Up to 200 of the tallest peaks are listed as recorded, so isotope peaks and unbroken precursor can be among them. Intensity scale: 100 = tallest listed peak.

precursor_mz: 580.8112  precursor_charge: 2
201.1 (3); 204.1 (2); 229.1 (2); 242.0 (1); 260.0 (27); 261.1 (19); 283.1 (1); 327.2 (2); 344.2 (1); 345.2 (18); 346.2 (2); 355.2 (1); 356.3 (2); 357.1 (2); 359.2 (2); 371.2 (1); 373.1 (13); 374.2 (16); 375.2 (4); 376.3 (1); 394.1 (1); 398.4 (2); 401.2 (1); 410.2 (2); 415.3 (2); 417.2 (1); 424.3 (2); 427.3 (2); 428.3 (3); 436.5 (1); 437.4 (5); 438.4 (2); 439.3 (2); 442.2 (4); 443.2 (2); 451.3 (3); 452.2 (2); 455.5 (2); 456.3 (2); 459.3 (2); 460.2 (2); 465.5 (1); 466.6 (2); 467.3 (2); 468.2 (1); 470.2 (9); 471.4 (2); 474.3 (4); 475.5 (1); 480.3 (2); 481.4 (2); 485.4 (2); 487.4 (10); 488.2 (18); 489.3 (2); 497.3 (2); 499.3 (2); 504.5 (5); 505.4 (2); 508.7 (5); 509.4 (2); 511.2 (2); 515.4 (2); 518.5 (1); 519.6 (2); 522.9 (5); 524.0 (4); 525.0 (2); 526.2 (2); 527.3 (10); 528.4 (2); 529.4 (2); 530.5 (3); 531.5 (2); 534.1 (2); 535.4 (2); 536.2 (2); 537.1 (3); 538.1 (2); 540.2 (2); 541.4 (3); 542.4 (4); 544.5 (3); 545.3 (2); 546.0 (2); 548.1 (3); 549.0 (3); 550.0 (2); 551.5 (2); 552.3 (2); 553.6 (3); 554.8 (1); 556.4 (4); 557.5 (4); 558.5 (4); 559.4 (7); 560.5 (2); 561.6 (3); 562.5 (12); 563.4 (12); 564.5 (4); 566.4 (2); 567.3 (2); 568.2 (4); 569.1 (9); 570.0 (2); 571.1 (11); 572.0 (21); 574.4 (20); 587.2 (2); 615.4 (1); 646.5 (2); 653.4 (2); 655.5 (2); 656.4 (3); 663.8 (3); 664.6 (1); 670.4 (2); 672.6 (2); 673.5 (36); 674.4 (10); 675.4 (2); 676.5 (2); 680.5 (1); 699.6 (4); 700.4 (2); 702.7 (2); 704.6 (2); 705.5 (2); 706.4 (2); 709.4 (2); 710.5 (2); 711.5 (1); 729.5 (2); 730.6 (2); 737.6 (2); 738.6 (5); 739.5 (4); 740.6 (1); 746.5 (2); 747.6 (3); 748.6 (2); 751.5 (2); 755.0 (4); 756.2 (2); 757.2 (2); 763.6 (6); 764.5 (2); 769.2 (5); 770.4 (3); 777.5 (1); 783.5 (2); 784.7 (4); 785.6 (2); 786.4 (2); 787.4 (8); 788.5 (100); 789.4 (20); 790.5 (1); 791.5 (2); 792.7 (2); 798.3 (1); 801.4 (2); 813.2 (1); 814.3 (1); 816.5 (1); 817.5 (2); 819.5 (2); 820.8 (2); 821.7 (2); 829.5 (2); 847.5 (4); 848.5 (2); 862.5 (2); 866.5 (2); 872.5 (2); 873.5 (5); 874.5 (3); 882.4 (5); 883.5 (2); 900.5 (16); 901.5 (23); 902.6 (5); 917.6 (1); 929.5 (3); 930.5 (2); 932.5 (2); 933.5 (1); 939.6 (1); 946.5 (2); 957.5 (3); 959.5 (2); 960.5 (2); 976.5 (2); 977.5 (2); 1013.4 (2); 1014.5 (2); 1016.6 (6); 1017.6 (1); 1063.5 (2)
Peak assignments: 260.0 (b3+); 345.2 (a4+); 373.1 (b4+); 374.2 (y4+); 375.2 (y4+ M+1); 460.2 (a5+); 470.2 (b5-H2O+); 487.4 (y5+); 488.2 (b5+); 489.3 (b5+ M+1); 572.0 (parent-H2O++); 574.4 (y6+); 673.5 (y7+); 787.4 (b8+); 788.5 (y8+); 789.4 (y8+ M+1); 900.5 (b9+); 901.5 (y9+); 902.6 (y9+ M+1); 957.5 (b10+); 1014.5 (b11+); 1016.6 (y10+); 1017.6 (y10+ M+1)
Candidates: {"SGDIDVSLIGGK": "99%"}
Mods: none
Theoretical neutral mass: 1159.6085 Da
Cleavages seen: 10 of 11
Measured neutral mass: 1159.608 Da

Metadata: enzyme=trypsin. Instrument used: LTQ Orbitrap Velos. Fragmentation used: CID. Low-resolution MS/MS; allow 0.5 m/z on fragment masses.